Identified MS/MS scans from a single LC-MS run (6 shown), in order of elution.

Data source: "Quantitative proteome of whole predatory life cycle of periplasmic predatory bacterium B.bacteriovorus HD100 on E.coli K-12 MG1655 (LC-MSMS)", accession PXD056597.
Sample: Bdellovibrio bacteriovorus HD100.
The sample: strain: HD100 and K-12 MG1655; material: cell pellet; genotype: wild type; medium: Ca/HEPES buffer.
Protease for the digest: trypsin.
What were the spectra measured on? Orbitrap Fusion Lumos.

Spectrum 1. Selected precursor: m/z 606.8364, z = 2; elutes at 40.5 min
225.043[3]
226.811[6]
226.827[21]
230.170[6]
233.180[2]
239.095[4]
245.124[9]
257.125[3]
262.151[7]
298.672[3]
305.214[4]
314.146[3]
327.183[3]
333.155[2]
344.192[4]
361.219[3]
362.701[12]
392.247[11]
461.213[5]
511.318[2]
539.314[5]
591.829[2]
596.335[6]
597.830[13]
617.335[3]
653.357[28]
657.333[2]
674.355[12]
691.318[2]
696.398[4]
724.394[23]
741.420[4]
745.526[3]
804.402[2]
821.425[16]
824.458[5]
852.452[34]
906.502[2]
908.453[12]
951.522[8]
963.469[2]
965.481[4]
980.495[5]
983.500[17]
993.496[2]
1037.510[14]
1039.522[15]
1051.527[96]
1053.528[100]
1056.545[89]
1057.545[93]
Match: [+304.2071]-SFGGAQVSR [99%]
Error: -0.1 ppm
Explained intensity: 28%
Fragment annotation: b6 852.452 | b4 653.357 | b5 724.394 | y8 821.425 | precursor-H2O++ 597.830 | y7 674.355 | b1 392.247 | y2-NH3 245.124 | b7 951.522 | y2 262.151 | b3 596.335 | a6 824.458 | b2 539.314 | whole tag 305.214 | a5 696.398 | y3-NH3 344.192 | y6 617.335 | y3 361.219 | int GAQ 257.125 | int GGAQ 314.146 | y7-NH3 657.333 | a2 511.318 | int FGGA 333.155 | y8-NH3 804.402

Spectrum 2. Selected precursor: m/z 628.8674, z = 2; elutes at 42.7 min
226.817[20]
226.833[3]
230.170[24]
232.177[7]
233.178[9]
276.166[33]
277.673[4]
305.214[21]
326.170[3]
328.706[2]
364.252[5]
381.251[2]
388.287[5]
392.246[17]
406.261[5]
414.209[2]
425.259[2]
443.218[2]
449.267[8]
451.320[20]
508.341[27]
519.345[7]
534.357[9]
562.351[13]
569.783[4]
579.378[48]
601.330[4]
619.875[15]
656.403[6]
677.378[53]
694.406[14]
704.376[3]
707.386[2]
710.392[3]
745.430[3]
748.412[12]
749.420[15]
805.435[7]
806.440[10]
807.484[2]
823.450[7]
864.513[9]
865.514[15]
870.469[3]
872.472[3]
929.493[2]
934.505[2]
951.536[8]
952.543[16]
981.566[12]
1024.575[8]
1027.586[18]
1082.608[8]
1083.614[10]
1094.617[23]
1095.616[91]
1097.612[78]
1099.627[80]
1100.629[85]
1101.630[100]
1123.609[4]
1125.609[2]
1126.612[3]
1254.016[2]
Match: [+304.2071]-TLHPLDTR [90%]
Error: -0.5 ppm
Explained intensity: 10%
Fragment annotation: y2 276.166 | whole tag 305.214 | b6 981.566 | b7 13C 1083.614 | b7 1082.608 | b2 519.345 | b3 656.403 | b1 406.261 | y5 601.330

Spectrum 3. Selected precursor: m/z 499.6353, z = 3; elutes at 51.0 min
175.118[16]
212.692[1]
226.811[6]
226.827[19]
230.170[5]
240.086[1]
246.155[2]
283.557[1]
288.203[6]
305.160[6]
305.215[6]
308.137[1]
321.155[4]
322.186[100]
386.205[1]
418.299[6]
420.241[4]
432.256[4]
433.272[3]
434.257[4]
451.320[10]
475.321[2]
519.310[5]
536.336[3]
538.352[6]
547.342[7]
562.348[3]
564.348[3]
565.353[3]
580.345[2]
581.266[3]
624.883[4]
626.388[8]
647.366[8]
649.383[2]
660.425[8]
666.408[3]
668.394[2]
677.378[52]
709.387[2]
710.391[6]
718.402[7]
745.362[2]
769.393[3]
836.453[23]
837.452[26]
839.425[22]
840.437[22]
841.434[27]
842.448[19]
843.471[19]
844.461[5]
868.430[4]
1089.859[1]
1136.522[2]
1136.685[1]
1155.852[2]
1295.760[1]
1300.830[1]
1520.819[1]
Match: [+304.2071]-DVQALQSK[+304.2071] [90%]
Error: -1.0 ppm
Explained intensity: 10%
Fragment annotation: y1 451.320 | b3 647.366 | b4 718.402 | y2 538.352 | whole tag 305.215 | b2 519.310 | b1 420.241 | y3 666.408 | y3-NH3 649.383

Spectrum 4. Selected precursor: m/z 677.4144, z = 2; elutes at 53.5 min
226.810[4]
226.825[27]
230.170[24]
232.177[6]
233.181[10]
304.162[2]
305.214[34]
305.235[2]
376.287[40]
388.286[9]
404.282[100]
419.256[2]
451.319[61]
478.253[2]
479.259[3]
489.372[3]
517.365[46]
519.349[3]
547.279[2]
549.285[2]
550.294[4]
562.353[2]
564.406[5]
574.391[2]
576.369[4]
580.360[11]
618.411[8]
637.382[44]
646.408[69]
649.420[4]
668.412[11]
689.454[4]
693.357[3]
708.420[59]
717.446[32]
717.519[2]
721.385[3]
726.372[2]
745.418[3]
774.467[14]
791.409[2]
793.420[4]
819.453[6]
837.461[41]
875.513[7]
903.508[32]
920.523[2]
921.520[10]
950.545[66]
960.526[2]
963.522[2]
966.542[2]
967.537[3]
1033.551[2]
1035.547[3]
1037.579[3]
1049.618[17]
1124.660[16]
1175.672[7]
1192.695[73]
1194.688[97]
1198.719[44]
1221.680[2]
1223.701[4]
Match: [+304.2071]-VLEAGEK[+304.2071] [99%]
Error: -1.3 ppm
Explained intensity: 62%
Fragment annotation: b1 404.282 | b3 646.408 | y6 950.545 | y1 451.319 | y4 708.420 | b2 517.365 | y3 637.382 | y5 837.461 | a1 376.287 | whole tag 305.214 | b6 903.508 | b4 717.446 | b5 774.467 | precursor-H2O++ 668.412 | y2 580.360 | a3 618.411 | a6 875.513 | y5-H2O 819.453 | a4 689.454 | a2 489.372 | y2-H2O 562.353

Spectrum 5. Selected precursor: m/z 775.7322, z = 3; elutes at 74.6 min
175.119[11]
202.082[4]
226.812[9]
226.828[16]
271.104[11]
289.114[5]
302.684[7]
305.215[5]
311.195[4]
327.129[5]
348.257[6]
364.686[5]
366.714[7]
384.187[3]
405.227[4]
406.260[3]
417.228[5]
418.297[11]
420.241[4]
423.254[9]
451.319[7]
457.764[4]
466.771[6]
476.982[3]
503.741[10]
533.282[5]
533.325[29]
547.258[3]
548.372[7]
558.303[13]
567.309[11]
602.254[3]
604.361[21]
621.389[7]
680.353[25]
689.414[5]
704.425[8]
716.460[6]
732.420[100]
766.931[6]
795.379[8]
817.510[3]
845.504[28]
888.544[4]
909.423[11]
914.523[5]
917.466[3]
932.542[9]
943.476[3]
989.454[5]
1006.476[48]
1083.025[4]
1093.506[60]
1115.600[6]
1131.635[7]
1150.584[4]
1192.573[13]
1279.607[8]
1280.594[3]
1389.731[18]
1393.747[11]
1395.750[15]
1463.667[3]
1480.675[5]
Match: [+304.2071]-IDAQISNSVSPNDFQMVR [99%]
Error: -0.3 ppm
Explained intensity: 68%
Fragment annotation: b4 732.420 | y9 1093.506 | y8 1006.476 | b2 533.325 | b5 845.504 | y5 680.353 | b3 604.361 | y10 1192.573 | b1 418.297 | y7 909.423 | y1 175.119 | int SNS-H2O 271.104 | y8++ 503.741 | b6 932.542 | a4 704.425 | y11 1279.607 | y6 795.379 | b8-H2O 1115.600 | int SNS 289.114 | y8-NH3 989.454 | b6-H2O 914.523 | whole tag 305.215 | y13 1480.675 | y4 533.282 | int PND 327.129 | y3 405.227 | int SN 202.082 | y9++ 547.258 | y13-NH3 1463.667 | a5 817.510 | int PNDFQ 602.254

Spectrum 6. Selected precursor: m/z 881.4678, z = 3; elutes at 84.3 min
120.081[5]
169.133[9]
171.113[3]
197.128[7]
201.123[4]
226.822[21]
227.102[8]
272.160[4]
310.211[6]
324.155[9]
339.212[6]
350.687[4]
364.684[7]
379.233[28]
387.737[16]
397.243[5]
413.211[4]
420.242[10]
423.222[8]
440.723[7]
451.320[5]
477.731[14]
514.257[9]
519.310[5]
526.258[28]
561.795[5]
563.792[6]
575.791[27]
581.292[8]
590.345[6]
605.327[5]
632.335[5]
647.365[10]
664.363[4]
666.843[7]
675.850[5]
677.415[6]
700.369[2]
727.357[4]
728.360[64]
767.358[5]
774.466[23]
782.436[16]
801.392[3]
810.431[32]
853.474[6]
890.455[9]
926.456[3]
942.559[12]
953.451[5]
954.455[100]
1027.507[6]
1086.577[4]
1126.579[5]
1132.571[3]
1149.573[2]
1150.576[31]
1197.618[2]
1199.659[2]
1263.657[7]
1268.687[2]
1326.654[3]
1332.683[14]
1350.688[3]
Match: [+304.2071]-M[+15.9949]GEEIFVAEQFVPAPPEK[+304.2071] [90%]
Error: -5.4 ppm
Explained intensity: 13%
Fragment annotation: y4 774.466 | y4++ 387.737 | y6 942.559 | b6 1027.507 | y3 677.415 | y3++ 339.212 | b4 767.358 | b7 1126.579 | y1 451.320 | Imm-F 120.081 | b9 1326.654 | b8 1197.618